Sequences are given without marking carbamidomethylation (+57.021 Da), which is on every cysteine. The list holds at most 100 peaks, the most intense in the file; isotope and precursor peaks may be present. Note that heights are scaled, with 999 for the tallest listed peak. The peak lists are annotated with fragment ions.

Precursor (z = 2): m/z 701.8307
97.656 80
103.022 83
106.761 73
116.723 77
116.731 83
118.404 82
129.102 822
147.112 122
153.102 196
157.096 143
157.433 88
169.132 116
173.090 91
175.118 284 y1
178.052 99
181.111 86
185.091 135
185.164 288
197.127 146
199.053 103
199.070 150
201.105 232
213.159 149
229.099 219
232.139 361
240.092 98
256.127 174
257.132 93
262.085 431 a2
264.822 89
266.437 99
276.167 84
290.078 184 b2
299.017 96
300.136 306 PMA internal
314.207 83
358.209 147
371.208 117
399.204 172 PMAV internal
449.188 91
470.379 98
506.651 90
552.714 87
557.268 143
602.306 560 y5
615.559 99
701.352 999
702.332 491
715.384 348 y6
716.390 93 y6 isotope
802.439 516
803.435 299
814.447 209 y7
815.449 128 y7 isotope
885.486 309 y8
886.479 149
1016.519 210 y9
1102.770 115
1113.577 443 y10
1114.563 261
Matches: {"CEPMAVLPMAQR": "99%"}
Modified residues: only the fixed ones
Molecular formula: C58H99N17O17S3
Mass error: -7.0 ppm
Intensity explained: 30%
Bond coverage: 7 of 11
Protein match: Urease subunit alpha (ureC, A0A0K2G9Q9)
Order taken from the database: C1-E2, P8-Q11

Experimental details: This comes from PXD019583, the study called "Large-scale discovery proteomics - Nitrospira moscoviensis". The sample was sourced from Nitrospira moscoviensis. Recorded for this sample: run type: fraction series; strain: M-1; genome: NZ_CP011801.1; material: cells; medium: NOB mineral salts medium with nitrite; setting: membrane bioreactor, steady state; extract: soluble protein fraction, high pH reversed-phase fractionated; fraction: high pH fraction 5. The protease here was trypsin. Data were collected on Q Exactive.